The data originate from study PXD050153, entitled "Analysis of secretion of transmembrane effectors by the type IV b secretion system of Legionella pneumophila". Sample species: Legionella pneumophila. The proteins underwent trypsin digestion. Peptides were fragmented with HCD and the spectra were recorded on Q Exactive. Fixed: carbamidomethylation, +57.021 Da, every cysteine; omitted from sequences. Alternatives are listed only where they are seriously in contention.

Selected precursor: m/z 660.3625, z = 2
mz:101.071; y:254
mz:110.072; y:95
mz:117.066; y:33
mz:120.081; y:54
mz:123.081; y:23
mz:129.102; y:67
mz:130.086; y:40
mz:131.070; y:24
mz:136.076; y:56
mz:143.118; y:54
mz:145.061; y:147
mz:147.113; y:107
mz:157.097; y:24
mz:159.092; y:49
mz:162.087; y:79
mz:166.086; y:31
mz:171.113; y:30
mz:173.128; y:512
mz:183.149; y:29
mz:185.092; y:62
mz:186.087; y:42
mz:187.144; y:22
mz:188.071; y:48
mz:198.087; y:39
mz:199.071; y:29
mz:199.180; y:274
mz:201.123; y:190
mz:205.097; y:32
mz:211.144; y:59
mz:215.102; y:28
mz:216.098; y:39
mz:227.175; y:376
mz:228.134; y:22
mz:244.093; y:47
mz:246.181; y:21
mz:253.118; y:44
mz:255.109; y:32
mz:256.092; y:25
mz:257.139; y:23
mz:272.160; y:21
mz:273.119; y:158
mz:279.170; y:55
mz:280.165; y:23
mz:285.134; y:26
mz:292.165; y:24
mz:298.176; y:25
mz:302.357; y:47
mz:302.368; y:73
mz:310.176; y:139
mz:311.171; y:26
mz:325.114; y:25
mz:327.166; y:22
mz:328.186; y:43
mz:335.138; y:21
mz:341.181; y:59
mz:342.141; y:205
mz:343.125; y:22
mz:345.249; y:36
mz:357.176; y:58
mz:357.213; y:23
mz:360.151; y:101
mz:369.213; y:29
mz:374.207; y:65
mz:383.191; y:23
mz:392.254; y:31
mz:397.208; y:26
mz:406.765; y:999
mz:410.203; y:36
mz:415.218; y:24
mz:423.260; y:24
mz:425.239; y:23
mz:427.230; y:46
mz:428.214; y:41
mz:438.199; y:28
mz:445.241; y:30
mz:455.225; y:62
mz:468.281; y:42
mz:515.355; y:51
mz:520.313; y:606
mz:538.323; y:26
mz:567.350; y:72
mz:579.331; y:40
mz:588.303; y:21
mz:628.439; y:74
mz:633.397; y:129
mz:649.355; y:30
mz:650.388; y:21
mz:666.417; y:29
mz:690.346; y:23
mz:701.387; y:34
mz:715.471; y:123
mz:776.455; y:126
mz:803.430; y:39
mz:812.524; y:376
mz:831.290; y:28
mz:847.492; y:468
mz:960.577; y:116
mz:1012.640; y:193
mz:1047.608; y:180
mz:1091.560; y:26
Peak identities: 147.113 = y1 +K, 310.176 = y2 +Y, 423.260 = y3 +L, 520.313 = y4 +P, 633.397 = y5 +L, 776.455 = y6 +E(me), 847.492 = y7 +A, 960.577 = y8 +I, 1047.608 = y9 +S, 145.061 = b2 +SG, 273.119 = b3 +Q, 360.151 = b4 +S, 129.102 = y1-H2O, 130.086 = y1-NH3, 292.165 = y2-H2O, 579.331 = y10-H2O^2, 255.109 = b3-H2O, 256.092 = b3-NH3, 342.141 = b4-H2O, 343.125 = b4-NH3, 455.225 = b5-H2O, 117.066 = a2, 272.160 = int SIA, 328.186 = int IAE(me), 374.207 = int PLY, 415.218 = int SIAE(me), 425.239 = int AE(me)LP, 101.071 = immonium Q, 136.076 = immonium Y
Candidates, best first:
- SGQSIAE(me)LPLYK - 45%
- SGQSIAE(me)IPLYK - 45%
The I/L forms fit the peaks equally well.
Observed mass: 1318.710 Da